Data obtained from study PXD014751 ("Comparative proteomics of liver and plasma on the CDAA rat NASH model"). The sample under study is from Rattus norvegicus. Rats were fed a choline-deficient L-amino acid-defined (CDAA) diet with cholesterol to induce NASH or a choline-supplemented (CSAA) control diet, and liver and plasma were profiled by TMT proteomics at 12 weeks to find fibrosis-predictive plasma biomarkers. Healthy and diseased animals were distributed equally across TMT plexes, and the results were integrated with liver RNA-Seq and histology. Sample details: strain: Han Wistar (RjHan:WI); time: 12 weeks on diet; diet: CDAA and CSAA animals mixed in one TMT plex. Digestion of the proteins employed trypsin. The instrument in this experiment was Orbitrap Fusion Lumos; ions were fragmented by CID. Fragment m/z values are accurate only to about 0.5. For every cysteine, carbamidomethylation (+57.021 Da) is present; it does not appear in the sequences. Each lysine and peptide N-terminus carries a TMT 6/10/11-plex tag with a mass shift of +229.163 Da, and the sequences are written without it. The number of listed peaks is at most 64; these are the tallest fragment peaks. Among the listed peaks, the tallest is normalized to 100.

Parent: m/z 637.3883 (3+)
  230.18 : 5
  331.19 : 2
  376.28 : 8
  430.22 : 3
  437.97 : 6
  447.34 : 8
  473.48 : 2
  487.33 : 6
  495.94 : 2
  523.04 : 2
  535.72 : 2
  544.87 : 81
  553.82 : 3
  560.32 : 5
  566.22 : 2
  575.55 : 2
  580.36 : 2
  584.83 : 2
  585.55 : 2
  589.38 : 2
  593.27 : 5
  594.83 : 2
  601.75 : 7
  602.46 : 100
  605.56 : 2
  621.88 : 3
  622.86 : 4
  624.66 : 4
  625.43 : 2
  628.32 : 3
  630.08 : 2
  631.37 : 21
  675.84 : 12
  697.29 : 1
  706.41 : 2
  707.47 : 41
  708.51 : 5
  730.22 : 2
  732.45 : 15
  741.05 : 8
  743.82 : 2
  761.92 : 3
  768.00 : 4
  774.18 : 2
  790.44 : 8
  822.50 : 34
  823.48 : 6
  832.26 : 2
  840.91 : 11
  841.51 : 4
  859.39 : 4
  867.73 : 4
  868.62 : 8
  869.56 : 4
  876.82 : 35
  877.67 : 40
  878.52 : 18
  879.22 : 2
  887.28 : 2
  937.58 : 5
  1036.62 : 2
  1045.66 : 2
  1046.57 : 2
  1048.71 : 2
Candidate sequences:
* TVSKVDDFLAK: 99%
Modified residues: only the fixed ones | Precursor error: -3.3 ppm | Share of listed intensity explained: 61% | Backbone bonds with an ion: 9 of 10 | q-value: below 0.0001 | Stretches of unproven order: S3-K4
Peaks accounted for:
ion	m/z
b7²⁺	602.46
b6²⁺	544.87
y4	707.47
y5	822.50
precursor-H2O³⁺	631.37
b8²⁺	675.84
y2	447.34
y10²⁺	790.44
y9²⁺	741.05
y1	376.28
b5²⁺	487.33
y5+i	823.48
b4²⁺	437.97
y3	560.32
y6	937.58
y4+i	708.51
b10²⁺	768.00
y7	1036.62